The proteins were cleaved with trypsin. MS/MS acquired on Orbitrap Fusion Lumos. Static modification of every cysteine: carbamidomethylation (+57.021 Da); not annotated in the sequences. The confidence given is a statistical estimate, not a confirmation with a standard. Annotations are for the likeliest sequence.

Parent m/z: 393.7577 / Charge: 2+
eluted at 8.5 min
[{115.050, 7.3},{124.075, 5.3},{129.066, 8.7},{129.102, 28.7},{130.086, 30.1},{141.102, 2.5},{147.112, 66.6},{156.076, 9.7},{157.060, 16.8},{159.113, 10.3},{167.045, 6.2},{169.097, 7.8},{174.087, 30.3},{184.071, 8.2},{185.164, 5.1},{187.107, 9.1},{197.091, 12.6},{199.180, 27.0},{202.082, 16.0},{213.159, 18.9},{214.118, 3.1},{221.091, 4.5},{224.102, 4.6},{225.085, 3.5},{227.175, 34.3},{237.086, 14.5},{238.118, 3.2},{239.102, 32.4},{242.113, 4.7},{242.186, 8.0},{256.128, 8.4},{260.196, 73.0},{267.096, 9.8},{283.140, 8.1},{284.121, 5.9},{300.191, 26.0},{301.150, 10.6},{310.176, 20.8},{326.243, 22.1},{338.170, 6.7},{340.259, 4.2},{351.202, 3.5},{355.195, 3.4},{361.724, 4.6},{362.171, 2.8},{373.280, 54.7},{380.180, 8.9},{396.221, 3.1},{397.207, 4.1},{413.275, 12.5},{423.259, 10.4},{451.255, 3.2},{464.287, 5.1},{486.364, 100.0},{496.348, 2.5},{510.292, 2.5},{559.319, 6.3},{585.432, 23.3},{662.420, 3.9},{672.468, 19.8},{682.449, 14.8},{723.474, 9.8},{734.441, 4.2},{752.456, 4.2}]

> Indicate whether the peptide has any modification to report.
No, none to report.

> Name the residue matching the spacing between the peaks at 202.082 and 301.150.
Measured gap 99.068 versus residue mass 99.068: a match to valine (V).

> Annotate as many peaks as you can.
y(1) (147.112) | y(2) (260.196) | y(3) (373.280) | y(4) (486.364) | y(5) (585.432) | y(6) (672.468) | b(2) (202.082) | b(3) (301.150) | y(1)-18 (129.102) | y(1)-17 (130.086) | y(2)-18 (242.186) | b(2)-18 (184.071) | b(3)-18 (283.140) | b(3)-17 (284.121) | b(4)-18 (396.221) | b(4)-17 (397.207) | b(5)-17 (510.292) | a(2) (174.087) | internal SV-28 (159.113) | internal SV-18 (169.097) | internal VL-28 (185.164) | internal SV (187.107) | internal LL-28 (199.180) | internal VL (213.159) | internal LL (227.175) | internal SVL (300.191) | internal VLL (326.243) | internal LLI (340.259) | internal SVLL (413.275)

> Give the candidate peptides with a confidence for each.
NSVLLIK, 85% / NSVILLK, 10%
Leucine and isoleucine cannot be told apart here.

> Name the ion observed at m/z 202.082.
m/z 202.082: b(2), the first 2 residues (NS), charge 1+.

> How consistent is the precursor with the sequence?
Computed m/z 393.7578, giving -0.3 ppm error.